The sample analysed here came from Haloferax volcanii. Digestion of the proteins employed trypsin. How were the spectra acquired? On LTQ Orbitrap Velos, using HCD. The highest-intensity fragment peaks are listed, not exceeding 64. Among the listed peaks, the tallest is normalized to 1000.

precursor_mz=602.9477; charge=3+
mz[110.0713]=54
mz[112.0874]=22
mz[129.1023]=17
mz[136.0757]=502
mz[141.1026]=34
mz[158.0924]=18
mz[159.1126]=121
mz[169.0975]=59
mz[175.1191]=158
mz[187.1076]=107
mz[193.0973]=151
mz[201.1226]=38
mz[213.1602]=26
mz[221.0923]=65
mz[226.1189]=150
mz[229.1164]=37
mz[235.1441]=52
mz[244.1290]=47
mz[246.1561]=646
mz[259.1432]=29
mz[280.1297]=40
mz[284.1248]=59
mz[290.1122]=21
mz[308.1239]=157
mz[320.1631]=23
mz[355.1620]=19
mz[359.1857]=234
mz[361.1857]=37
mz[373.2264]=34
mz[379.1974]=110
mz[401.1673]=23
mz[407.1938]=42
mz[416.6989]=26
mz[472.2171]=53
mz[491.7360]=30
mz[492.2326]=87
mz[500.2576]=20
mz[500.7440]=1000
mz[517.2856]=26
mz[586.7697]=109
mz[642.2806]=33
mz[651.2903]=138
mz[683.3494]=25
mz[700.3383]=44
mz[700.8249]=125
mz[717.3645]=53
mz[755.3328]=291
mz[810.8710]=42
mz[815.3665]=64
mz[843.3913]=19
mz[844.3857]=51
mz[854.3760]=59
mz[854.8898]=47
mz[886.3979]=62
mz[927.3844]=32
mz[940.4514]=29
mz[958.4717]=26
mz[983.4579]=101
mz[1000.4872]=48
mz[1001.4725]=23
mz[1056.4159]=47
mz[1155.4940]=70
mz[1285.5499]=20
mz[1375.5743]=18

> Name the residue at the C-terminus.
Arginine (R).

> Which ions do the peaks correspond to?
175.1191  y_1
246.1561  y_2
361.1857  y_3
517.2856  y_4
259.1432  y_4^2
717.3645  y_6
359.1857  y_6^2
416.6989  y_7^2
1000.4872  y_9
500.7440  y_9^2
586.7697  y_11^2
651.2903  y_12^2
700.8249  y_13^2
810.8710  y_15^2
854.3760  y_16^2
187.1076  b_2
244.1290  b_3
407.1938  b_4
158.0924  y_1-17
500.2576  y_4-17
700.3383  y_6-17
815.3665  y_7-17
983.4579  y_9-17
491.7360  y_9-18^2
492.2326  y_9-17^2
1155.4940  y_11-17
642.2806  y_12-18^2
169.0975  b_2-18
226.1189  b_3-18
886.3979  b_9-18
159.1126  a_2
379.1974  a_4
193.0973  int GY-28
201.1226  int VE-28
221.0923  int GY
229.1164  int VE
284.1248  int DPA
290.1122  int SGY-18
308.1239  int SGY
320.1631  int GYV
355.1620  int PADA
401.1673  int VEGD
472.2171  int DAER
112.0874  immonium R-17
136.0757  immonium Y

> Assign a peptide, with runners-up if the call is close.
1. VSGYVEGDPADAERDAR [0.99]

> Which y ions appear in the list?
y1, y2, y3, y4, y6, y7, y9, y11, y12, y13, y15 and y16.